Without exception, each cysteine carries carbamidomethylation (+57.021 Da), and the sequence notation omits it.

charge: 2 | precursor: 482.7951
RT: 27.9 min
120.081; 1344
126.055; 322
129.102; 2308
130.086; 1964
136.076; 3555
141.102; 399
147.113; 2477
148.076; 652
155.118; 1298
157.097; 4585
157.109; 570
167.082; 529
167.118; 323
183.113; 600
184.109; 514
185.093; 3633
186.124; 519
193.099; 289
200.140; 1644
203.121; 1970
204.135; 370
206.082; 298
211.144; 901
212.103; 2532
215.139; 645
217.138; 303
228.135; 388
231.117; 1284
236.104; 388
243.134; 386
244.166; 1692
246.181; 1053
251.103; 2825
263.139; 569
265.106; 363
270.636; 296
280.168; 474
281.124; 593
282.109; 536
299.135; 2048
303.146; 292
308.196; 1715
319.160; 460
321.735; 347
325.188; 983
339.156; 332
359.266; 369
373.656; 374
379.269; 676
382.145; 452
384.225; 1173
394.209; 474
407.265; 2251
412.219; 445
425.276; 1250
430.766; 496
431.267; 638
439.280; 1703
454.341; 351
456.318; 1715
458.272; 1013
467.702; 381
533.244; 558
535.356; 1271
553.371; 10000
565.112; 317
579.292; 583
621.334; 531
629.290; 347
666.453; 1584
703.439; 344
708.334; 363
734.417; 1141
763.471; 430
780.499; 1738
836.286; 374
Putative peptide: SPNLPPLVK (prob. 99%)
Modified residues: none | Monoisotopic mass: 963.5753 Da | Mass error: +0.3 ppm | Explained intensity: 60% | Protein match: asparaginase (lpp60, A0A1S3SNY5) | Order taken from the database: none
Fragment annotation: y1 147.113; y2 246.181; y3 359.266; y4 456.318; y5 553.371; y6 666.453; y7 780.499; y8^2+ 439.280; b2 185.093; b3 299.135; b4 412.219; y1-18 129.102; y1-17 130.086; y7-17 763.471; y8-17^2+ 430.766; b2-18 167.082; b3-18 281.124; b3-17 282.109; b4-18 394.209; a2 157.097; a4 384.225; internal PN-28 184.109; internal NL-28 200.140; internal LP 211.144; internal PN 212.103; internal NL 228.135; internal LPP 308.196; internal PNL 325.188; internal PPLV 407.265

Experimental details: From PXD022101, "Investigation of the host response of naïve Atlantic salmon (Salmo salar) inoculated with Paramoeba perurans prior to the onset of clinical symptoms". Taxonomy: Salmo salar. Experimental condition: material: blood serum. Enzyme used for proteolysis: trypsin. Fragmentation by HCD; spectra measured on Q Exactive.